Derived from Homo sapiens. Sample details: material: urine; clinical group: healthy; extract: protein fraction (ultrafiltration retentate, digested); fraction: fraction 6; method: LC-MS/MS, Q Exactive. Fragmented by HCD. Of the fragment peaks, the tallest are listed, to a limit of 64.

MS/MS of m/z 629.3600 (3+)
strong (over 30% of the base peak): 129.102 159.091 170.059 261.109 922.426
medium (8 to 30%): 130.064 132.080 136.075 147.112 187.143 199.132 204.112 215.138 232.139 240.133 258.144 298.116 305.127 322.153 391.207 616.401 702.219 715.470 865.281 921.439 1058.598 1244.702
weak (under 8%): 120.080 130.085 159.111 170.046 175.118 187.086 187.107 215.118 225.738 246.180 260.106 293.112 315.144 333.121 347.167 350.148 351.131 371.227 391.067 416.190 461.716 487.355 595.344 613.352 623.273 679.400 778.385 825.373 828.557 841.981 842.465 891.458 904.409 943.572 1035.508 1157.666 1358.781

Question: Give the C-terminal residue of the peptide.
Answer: K (lysine).

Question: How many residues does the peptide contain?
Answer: 16 residues long.

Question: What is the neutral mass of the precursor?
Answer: Take the m/z, subtract 1.00728, multiply what remains by 3, and you get 1885.058 Da.

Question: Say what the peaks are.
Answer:
  147.112 y1 +K
  246.180 y2 +V
  487.355 y4 +KL
  616.401 y5 +E
  715.470 y6 +V
  828.557 y7 +L
  943.572 y8 +D
  1058.598 y9 +D
  1157.666 y10 +V
  1244.702 y11 +S
  679.400 y12 2+ +L
  315.144 b2 +WQ
  416.190 b3 +T
  129.102 y1-H2O
  130.085 y1-NH3
  841.981 y15-NH3 2+
  298.116 b2-NH3
  371.227 int(EKL)
  159.091 immonium W

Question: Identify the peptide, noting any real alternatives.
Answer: WQTLLSVDDLVEKLVK (99%)

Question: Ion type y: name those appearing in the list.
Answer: y1, y2, y4, y5, y6, y7, y8, y9, y10, y11 and y12.

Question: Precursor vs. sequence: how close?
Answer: The computed m/z is 629.3593; the error is therefore +1.1 ppm.

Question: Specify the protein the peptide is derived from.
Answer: N-acetylglucosamine-6-sulfatase (GNS, P15586), residues 293 to 308.